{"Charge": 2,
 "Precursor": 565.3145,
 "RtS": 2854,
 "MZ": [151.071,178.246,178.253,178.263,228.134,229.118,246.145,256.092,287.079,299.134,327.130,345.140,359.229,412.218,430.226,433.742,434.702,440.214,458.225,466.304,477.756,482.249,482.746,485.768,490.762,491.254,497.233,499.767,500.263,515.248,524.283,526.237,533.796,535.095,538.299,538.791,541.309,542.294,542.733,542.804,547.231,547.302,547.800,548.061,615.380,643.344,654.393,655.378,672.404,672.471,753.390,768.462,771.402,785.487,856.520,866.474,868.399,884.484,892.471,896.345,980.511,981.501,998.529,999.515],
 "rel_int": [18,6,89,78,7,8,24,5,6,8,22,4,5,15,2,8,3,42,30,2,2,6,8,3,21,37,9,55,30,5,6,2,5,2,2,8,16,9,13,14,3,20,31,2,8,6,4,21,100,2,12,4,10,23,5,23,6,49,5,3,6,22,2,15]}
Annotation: 672.40 -> y6 | 499.77 -> b10++ | 884.48 -> b9 | 440.21 -> b5-H2O | 491.25 -> b10-NH3++ | 458.23 -> b5 | 246.15 -> y2 | 866.47 -> b9-H2O | 785.49 -> y7 | 327.13 -> b4-H2O | 981.50 -> b10-NH3 | 655.38 -> y6-NH3 | 490.76 -> b10-H2O++ | 753.39 -> b8-H2O | 771.40 -> b8 | 497.23 -> b6-H2O | 615.38 -> y5 | 433.74 -> b9-H2O++ | 229.12 -> y2-NH3 | 228.13 -> y2-H2O | 980.51 -> b10-H2O | 643.34 -> b7 | 856.52 -> y8 | 256.09 -> b3-H2O | 515.25 -> b6 | 359.23 -> y3 | 768.46 -> y7-NH3 | 345.14 -> b4 | 430.23 -> a5 | 998.53 -> b10
Candidate: EGSALGKQLNL (high)
Mods: none
Monoisotopic mass: 1128.6139 Da
Precursor error: +0.5 ppm
Protein: Apolipoprotein A-I (APOA1, P02647)
Residues: 58-68
Protein's organism: Homo sapiens
Neutral mass: 1128.614 Da

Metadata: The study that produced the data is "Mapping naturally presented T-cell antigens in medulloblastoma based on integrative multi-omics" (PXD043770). Taxon: Homo sapiens. Sample details: material: brain tumor tissue; clinical group: medulloblastoma; extract: HLA class I immunoprecipitation (W6/32). Sample preparation did not include digestion with a protease. Mass spectrometer: Orbitrap Fusion Lumos. Fragmentation method: CID.